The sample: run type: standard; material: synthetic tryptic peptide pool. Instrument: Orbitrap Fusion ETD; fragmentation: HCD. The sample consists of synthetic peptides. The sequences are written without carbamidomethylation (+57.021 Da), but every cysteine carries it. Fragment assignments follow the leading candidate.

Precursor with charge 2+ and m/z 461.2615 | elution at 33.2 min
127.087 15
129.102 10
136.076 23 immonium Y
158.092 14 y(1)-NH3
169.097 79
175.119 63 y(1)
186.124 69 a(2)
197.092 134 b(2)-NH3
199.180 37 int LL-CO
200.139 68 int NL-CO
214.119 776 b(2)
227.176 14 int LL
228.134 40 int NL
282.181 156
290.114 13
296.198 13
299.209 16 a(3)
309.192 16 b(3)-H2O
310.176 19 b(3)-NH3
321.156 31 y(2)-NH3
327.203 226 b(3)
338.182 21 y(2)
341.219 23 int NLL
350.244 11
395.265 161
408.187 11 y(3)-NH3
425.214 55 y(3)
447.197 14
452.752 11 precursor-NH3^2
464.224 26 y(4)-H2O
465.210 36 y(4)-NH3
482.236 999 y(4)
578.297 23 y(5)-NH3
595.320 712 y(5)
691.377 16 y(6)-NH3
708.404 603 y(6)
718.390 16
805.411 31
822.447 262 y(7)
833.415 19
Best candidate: VNLLGSYR
Conf.: 75%
Could also be: VNIIGSYR (20%)
Precursor neutral mass: 920.508 Da